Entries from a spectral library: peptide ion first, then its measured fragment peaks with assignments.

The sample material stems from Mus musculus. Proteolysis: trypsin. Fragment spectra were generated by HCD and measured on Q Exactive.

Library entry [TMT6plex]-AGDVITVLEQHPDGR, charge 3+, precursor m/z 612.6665
picco 232.141: 100 <y_2>
picco 473.256: 83 <b_3>
picco 572.325: 71 <b_4>
picco 768.446: 37 <b_6-18>
picco 110.072: 36 <H immonium>
picco 444.221: 32 <y_4>
picco 685.409: 28 <b_5>
picco 786.457: 19 <b_6>
picco 384.727: 18
picco 838.380: 13 <y_7>
picco 230.170: 12 <cleaved tag>
picco 951.466: 11 <y_8>
picco 581.279: 11 <y_5>
picco 393.732: 11
picco 885.525: 9 <b_7>
picco 197.129: 8 <IT-18 internal>
picco 249.099: 8
picco 867.514: 7 <b_7-18>
picco 215.114: 7 <y_2-17>
picco 175.119: 7 <y_1>
picco 221.104: 7
picco 376.276: 7
picco 173.129: 7 <TV-28 internal>
picco 692.312: 7 <y_6-17>
picco 709.336: 6 <y_6>
picco 215.139: 6 <IT internal>
picco 332.135: 6
picco 434.261: 5
picco 158.093: 5 <y_1-17>
picco 243.134: 5 <LE internal>
picco 742.426: 5
picco 347.168: 5 <y_3>
picco 101.071: 5 <Q immonium>
picco 427.194: 5 <y_4-17>
picco 220.120: 4
picco 998.607: 4 <b_8>
picco 185.165: 4 <VI-28 internal>
picco 291.143: 4 <y_5^2>
picco 544.328: 4 <a_4>
picco 172.108: 4
picco 248.114: 4
picco 395.167: 4 <EQH internal>
picco 301.207: 4 <b_1>
picco 235.119: 4 <HP internal>
picco 358.229: 4 <b_2>
picco 657.411: 3 <a_5>
picco 201.123: 3 <TV internal>
picco 377.157: 3 <EQH-18 internal>
picco 691.330: 3 <y_6-18>
picco 820.365: 3 <y_7-18>
picco 116.071: 3
picco 287.136: 3
picco 240.098: 3
picco 1151.576: 3 <y_10>
picco 1050.535: 3 <y_9>
picco 213.087: 3 <PD internal>
picco 346.659: 3 <y_6-17^2>
picco 330.141: 3 <y_3-17>
picco 112.087: 2 <R-17 immonium>
picco 384.188: 2
picco 401.271: 2
picco 470.759: 2
picco 115.087: 2
picco 102.055: 2 <E immonium>
picco 270.109: 2 <PDG internal>
picco 476.307: 2
picco 857.527: 2 <a_7>
picco 173.092: 2
picco 841.497: 2
picco 420.264: 2
picco 213.160: 2 <VI internal>
picco 350.146: 2 <HPD internal>
picco 234.135: 2
picco 273.213: 2 <a_1>
picco 803.344: 2
picco 571.323: 2
picco 266.125: 2 <QH internal>
picco 301.245: 2
picco 176.082: 2
picco 477.322: 2
picco 329.239: 2
picco 1128.651: 2 <b_9+i>
picco 296.198: 2 <VIT-18 internal>
picco 366.178: 2
picco 547.345: 2
picco 1127.654: 2 <b_9>
picco 480.258: 2
picco 564.256: 2 <y_5-17>
picco 314.207: 2 <VIT internal>
picco 197.104: 2
picco 508.253: 2 <LEQH internal>
picco 198.088: 2
picco 312.130: 1
picco 343.208: 1
picco 100.051: 1
picco 120.081: 1
picco 284.135: 1
picco 563.269: 1 <y_5-18>
picco 472.255: 1
How sure: almost certain, 99%